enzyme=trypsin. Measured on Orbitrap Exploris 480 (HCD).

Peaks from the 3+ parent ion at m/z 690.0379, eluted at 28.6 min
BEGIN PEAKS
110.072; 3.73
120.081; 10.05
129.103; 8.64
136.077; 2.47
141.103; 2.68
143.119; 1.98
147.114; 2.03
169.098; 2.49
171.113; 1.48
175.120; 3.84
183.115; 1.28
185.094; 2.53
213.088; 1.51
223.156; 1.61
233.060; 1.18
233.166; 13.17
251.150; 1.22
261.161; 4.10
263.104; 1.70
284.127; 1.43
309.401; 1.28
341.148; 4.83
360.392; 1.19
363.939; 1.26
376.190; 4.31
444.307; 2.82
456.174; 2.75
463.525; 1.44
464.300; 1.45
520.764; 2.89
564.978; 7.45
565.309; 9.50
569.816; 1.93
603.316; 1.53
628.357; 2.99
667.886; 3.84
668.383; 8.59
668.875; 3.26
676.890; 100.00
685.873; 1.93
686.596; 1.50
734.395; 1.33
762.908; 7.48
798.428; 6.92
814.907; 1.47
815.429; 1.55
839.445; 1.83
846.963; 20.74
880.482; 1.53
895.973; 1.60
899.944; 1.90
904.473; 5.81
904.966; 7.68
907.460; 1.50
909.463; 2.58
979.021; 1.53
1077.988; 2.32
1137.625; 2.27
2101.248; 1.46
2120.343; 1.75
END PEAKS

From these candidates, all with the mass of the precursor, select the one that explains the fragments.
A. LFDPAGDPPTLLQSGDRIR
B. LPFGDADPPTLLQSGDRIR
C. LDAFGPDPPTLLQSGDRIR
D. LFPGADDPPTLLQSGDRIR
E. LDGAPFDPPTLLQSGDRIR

Candidate A, LFDPAGDPPTLLQSGDRIR. The matched b and y ions number 11 for A, 5 for B, 5 for C, 7 for D and 5 for E.

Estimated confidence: very high
Ion assignments: y12 2+ (676.89) | y16 2+ (846.96) | a2 (233.17) | imm F (120.08) | y16 3+ isotope (565.31) | y12-NH3 2+ (668.38) | y14 2+ (762.91) | y16 3+ (564.98) | y15 2+ (798.43) | y17 2+ (904.47) | internal DPAG (341.15) | b3 (376.19) | b2 (261.16) | y1 (175.12) | y12-H2O 2+ (667.89) | y11 2+ (628.36) | y3 (444.31) | internal PA-CO (141.10) | internal DP-CO (185.09) | internal PA (169.10) | internal FD (263.10) | y17 3+ (603.32) | internal DP (213.09) | internal DPA (284.13) | y13 2+ (734.40)